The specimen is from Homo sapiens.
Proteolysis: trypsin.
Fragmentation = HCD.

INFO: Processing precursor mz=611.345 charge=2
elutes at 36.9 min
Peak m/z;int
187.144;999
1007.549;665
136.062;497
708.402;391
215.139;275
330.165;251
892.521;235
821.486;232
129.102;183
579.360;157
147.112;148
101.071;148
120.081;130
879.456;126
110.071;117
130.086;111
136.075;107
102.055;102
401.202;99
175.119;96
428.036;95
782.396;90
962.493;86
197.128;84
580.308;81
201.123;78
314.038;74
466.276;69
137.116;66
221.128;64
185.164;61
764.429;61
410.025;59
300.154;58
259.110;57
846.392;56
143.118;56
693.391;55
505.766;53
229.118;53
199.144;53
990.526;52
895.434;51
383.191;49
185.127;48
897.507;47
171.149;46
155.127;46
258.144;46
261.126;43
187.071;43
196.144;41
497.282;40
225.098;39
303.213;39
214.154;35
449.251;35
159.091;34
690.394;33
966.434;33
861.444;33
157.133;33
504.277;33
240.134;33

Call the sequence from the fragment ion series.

The precursor appears at m/z 611.345 with charge 2+; its neutral mass is 1220.675 Da.

The y ions, taken from the C-terminus, build up from water plus a proton (19.018):
y1 147.112: +128.094 = K
y2 303.213: +156.101 = R
y3 466.276: +163.063 = Y
y4 579.360: +113.084 = L/I
y5 708.402: +129.042 = E
y6 821.486: +113.084 = L/I
y7 892.521: +71.035 = A
y8 1007.549: +115.028 = D
Going from the last y ion to the whole peptide (MH+): 214.13 = possibly L/I + T (order not shown)

We read the b series from the N-terminus, starting from a proton (1.007):
b2 215.139: +214.132 = possibly L/I + T (order not shown)
b3 330.165: +115.026 = D
b4 401.202: +71.037 = A

These singly charged ions give only part of the sequence: (214.132 Da)DALELYRK. L is written for L/I.

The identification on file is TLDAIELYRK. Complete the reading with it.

The gap of 214.132 is TL, calculated 214.132.
Whole peptide: calculated 1220.676 Da, measured 1220.675.

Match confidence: confident
Interpreted peaks:
E immonium	102.055
y1-18	129.102
y1-17	130.086
Y immonium	136.075
y1	147.112
internal AI-28	157.133
internal AI	185.127
internal DA	187.071
a2	187.144
b2-18	197.128
internal LD-28	201.123
b2	215.139
internal LD	229.118
internal LDA	300.154
y2	303.213
b3	330.165
b4-18	383.191
b4	401.202
y3-17	449.251
y3	466.276
y8^2+	504.277
y4	579.360
y5-18	690.394
y5	708.402
y6	821.486
y7	892.521
y8-17	990.526
y8	1007.549